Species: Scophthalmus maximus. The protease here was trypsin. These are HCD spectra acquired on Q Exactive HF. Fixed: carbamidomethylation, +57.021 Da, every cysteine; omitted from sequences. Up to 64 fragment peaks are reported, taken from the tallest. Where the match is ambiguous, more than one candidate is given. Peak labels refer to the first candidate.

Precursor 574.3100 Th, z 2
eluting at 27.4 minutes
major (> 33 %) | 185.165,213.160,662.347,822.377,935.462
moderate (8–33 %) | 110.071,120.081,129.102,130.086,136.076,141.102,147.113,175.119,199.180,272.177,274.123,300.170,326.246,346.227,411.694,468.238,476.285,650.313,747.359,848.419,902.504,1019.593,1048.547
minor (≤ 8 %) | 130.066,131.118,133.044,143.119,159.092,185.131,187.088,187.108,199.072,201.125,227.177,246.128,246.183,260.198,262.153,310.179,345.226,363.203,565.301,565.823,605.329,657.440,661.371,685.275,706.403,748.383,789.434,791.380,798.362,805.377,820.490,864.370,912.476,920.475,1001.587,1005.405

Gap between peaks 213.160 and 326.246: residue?
A residue mass of 113.084, that of leucine or isoleucine (L/I), matches the observed gap of 113.086.

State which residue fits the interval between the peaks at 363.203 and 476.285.
Observed 113.082, residue mass 113.084, matched to leucine or isoleucine (L/I).

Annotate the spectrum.
175.119 = y1, 262.153 = y2, 363.203 = y3, 476.285 = y4, 605.329 = y5, 662.347 = y6, 822.377 = y7, 411.694 = y7++, 935.462 = y8, 468.238 = y8++, 1048.547 = y9, 213.160 = b2, 326.246 = b3, 185.165 = a2, 565.301 = precursor-H2O++, 199.180 = int(LL-CO), 227.177 = int(LL), 246.128 = int(LC-CO), 274.123 = int(LC), 133.044 = C(cam) immonium

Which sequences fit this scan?
#1 VLLCGEITSR (prob. 0.99)